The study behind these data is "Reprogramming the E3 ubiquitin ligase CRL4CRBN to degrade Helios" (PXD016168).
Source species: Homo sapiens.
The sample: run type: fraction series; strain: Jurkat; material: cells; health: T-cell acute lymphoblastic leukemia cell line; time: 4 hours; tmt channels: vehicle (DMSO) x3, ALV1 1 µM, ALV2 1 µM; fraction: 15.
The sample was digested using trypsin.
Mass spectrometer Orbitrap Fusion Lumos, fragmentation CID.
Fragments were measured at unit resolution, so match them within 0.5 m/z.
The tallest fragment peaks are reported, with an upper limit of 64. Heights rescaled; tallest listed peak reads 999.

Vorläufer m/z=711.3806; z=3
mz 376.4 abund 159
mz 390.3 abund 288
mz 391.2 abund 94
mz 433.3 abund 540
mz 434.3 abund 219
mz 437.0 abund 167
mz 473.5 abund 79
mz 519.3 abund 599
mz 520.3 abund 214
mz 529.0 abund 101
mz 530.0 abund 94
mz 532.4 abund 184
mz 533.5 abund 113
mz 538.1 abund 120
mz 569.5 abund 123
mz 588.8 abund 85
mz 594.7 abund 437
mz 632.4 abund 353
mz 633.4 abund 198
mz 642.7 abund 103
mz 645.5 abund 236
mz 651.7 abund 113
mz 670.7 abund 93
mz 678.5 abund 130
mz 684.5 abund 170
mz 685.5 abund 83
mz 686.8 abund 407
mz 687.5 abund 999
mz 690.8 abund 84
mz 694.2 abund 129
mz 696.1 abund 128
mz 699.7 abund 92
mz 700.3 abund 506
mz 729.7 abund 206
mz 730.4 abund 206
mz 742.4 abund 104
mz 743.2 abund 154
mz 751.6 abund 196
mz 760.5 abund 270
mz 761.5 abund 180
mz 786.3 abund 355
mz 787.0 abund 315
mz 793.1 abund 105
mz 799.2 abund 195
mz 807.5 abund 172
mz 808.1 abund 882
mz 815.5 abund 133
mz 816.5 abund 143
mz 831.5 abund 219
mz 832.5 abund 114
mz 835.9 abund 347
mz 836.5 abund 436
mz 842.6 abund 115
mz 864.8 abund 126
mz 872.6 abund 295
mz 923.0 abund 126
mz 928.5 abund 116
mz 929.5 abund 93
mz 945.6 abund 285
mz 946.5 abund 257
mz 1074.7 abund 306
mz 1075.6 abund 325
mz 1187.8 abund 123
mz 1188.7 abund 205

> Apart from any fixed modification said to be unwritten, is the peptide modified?
Yes. Present: a TMT 6/10/11-plex tag on the N-terminus.

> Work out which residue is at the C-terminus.
R = arginine.

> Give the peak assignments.
y4 519.3; b9++ 594.7; b11++ 686.8; y5 632.4; b8 1074.7; b6 872.6; y3 390.3; y8 945.6; y6 760.5; y7 831.5; y4 isotope 520.3; b13++ 807.5; b4 684.5; b5 815.5; b3 569.5; b9 1187.8; b8++ 538.1; y8-NH3 928.5; y7 isotope 832.5; b8-H2O++ 529.0; y3 isotope 391.2; b4 isotope 685.5; y8++ 473.5

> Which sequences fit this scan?
[TMT6plex]-LLLDMGSDINAQIETNR
Match confidence: almost certain, 99%

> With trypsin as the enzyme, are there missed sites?
Count: 0.